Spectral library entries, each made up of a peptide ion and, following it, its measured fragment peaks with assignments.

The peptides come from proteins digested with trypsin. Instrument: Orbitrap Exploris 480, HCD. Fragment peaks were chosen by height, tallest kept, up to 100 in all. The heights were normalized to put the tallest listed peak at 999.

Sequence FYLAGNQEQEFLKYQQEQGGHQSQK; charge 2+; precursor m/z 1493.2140
165.027 43
165.083 38
165.953 37
165.973 262
166.008 41
166.028 311
166.064 18
166.083 144
283.144 52 a2
311.139 72 b2
362.203 44 y3
424.224 44 b3
472.253 23 y4-18
473.237 34 y4-17
490.263 115 y4
627.320 68 y5
628.331 26
649.296 19 b6-17
666.322 21 b6
684.342 56 y6
741.365 165 y7
777.356 30 b7-17
794.380 30 b7
852.397 54 y8-17
869.422 85 y8
906.399 23 b8-17
923.423 50 b8
980.442 20 y9-18
998.466 76 y9
1034.462 23 b9-17
1051.479 24 b9
1109.503 41 y10-17
1126.520 66 y10
1152.540 31 a10
1160.561 18 y19(2+)
1161.051 49
1163.501 24 b10-17
1164.521 24
1180.530 48 b10
1209.565 29
1218.077 61
1237.565 71 y11-17
1246.089 46 y21(2+)
1246.589 167
1249.087 34
1254.586 80 y11
1258.078 19
1273.139 18
1273.592 35
1281.612 31 y22(2+)
1282.109 171
1299.604 19 a11
1304.610 24
1310.585 17 b11-17
1312.620 28 b22(2+)
1313.121 113
1327.603 33 b11
1328.599 40 b11 iso1
1329.629 34 y23-17(2+)
1338.161 22 y23(2+)
1338.650 148
1348.132 23
1356.639 68
1400.650 26
1406.685 20
1411.662 37 b24-17(2+)
1417.654 162 y12
1418.650 180 y12 iso1
1419.688 68 y24(2+)
1420.666 178
1424.655 19
1429.671 108
1440.689 43 b12
1441.675 50
1442.661 19
1471.723 21
1475.709 26
1476.203 85
1484.222 23 precursor-18(2+)
1484.714 413 precursor-17(2+)
1485.210 999 precursor-17(2+) iso1
1495.557 20
1545.740 87 y13
1546.745 116 y13 iso1
1568.759 21 b13
1569.778 32
1658.847 42 y14
1659.827 66
1660.803 26
1731.857 33 b14
1732.836 61
1733.816 34
1805.913 37 y15
1806.894 64
1807.856 33
1860.901 37
1861.872 20
1935.945 37
1988.949 21
2064.003 28
Probability: 99%

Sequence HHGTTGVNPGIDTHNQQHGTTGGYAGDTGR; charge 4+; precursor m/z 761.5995
101.071 96 imm. Q
102.055 315
110.071 416 imm. H
129.102 217
175.119 94 y1
226.154 206
231.061 162
241.081 110
245.077 114
247.130 82 a2
258.100 218
259.093 95
275.125 627 b2
333.189 297 y3
345.670 74 b7(2+)
346.088 80
354.218 99
402.691 218 b8(2+)
479.729 165 b10(2+)
482.277 78
505.235 125 y5
576.277 127 y6
591.267 116 b6
600.737 101
611.315 198
619.944 117 y18(3+)
629.305 130
658.291 74 y19(3+)
665.316 999
690.332 241 b7
697.321 130 b20(3+)
720.340 137
720.836 279
722.836 77
723.084 140
723.331 206
727.337 393 y29(4+)
727.585 534 y29(4+) iso1
729.345 171
739.339 74 y7
740.363 440
741.326 171
741.672 100
744.340 92 y15-18(2+)
747.341 665 y22(3+)
748.588 90
748.837 150
752.323 81
752.837 479
753.087 465
755.341 72
755.706 86
757.093 310 precursor-18(4+)
757.343 781 precursor-17(4+)
757.594 643 precursor-17(4+) iso1
769.350 104
784.419 131
784.861 159
785.358 238 y23(3+)
793.865 419
796.360 89 y8
804.375 440 b8
810.362 141 y16(2+)
849.386 195
853.380 238 y9
855.385 214
858.388 645
878.895 155 y17(2+)
897.912 87 b17(2+)
904.716 98
905.080 77
913.899 146
918.087 119
922.908 337
924.097 316
929.415 217 y18(2+)
954.426 242 y10
958.449 96 b10
969.442 106 y29(3+)
969.764 135
970.111 77
970.412 175
980.418 335
986.929 433 y19(2+)
1037.941 181
1043.474 132 y20(2+)
1055.474 96 y11
1071.997 115
1072.486 178
1072.963 78
1085.441 148
1095.453 102
1111.512 76 y22-18(2+)
1112.498 230 y12
1120.512 545 y22(2+)
1152.973 93
1177.528 122 y23(2+)
1183.500 77
1200.466 146
1329.617 289
Probability: 99%

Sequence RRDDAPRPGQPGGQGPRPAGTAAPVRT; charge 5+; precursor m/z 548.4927
101.071 81 imm. Q
102.055 296 y1-18
110.072 51
129.103 168
130.051 45
136.076 131
178.630 57
214.622 434 b3(2+)
223.627 66
236.144 51
236.648 252 y4(2+)
272.136 902 b4(2+)
307.653 75 b5(2+)
374.537 62
383.869 111 b10(3+)
412.183 59
435.226 73 b12(3+)
450.485 197
450.737 159
472.289 450 y4
496.920 66 b14(3+)
508.216 69
515.928 50 b15(3+)
516.264 68 b15(3+) iso1
524.673 113
524.880 150
525.089 107
525.281 95
527.777 62
528.285 385
528.483 398
528.683 337
528.885 134
529.084 62
530.630 124 y17(3+)
530.958 108
532.027 53
532.276 102
536.301 66
536.494 56
539.682 74
539.889 95
540.090 84
540.286 113
541.232 57
542.280 52
543.337 84
544.894 151 precursor-18(5+)
545.090 292 precursor-17(5+)
545.289 406 precursor-17(5+) iso1
545.487 309 precursor-17(5+) iso2
545.692 98 precursor-17(5+) iso3
545.878 67
566.786 70 b10-17(2+)
567.545 83
567.787 83
575.305 102 b10(2+)
584.500 85
584.755 120
585.007 116
594.636 54
594.963 70
614.367 57 y6
616.766 92
617.017 115
617.265 97
617.509 66
625.851 131 y13(2+)
636.276 70
644.774 45
649.279 62
649.528 51
656.251 78
670.593 73
670.853 170
671.098 100
675.356 74 b20(3+)
681.109 47
681.356 79
694.359 56
703.028 124
703.687 130
709.042 279 b21(3+)
710.036 65
712.865 51
713.372 56
718.386 93 y15(2+)
718.900 65
723.379 61
727.038 92
732.724 999 y23(3+)
746.907 78 y16(2+)
747.400 117
751.050 61
756.391 161 b23(3+)
771.074 294 y24(3+)
772.423 58 y8
795.430 151 y17(2+)
843.428 57
940.522 85 y10
Probability: 99%

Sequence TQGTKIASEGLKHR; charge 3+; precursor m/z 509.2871
101.071 157 imm. Q
102.055 725 imm. E
110.072 999 imm. H
119.082 200
129.066 110
129.103 619
130.050 118
130.086 111
147.114 152
157.109 68 y1-18
159.092 94
167.082 69
175.119 238 y1
195.075 177
199.072 63
213.087 135 b2-17
213.124 107
230.114 156 b2
231.096 64
240.135 78
241.082 136
254.161 124
257.161 96
258.144 182
259.153 298
266.125 69
272.172 204
273.151 268
275.172 122
301.662 582
305.695 68 y5(2+)
312.178 64 y2
323.184 137
337.180 406
378.700 96
387.181 170
387.706 93
394.226 77 b8(2+)
408.237 163
412.231 157
423.899 79
438.231 64
443.220 96
452.226 306
460.914 204
466.916 75
468.004 77
468.255 68
468.540 128
469.932 152
487.260 80 b10(2+)
491.604 93
491.936 125
497.939 132
498.266 68 b5-18
499.882 70
500.263 123
501.759 234
502.942 64
503.285 194 precursor-18(3+)
503.611 577 precursor-17(3+)
505.236 96
525.319 130
528.022 138
540.947 72
545.299 149
558.300 108
566.769 92
571.017 140
571.268 130
573.296 206
576.796 73
580.268 66
580.796 218
581.049 184
593.830 75
598.782 73
599.275 96
612.814 72
613.325 86
618.987 130
624.383 91
626.834 120
641.571 74
644.791 79
648.874 471 y12(2+)
649.008 63
666.683 65
673.345 66
685.864 97
690.860 81
702.303 81
753.427 122
854.473 270
897.496 90 y8
903.440 73
925.509 81
982.535 178
1115.591 150
1116.608 114
Probability: 99%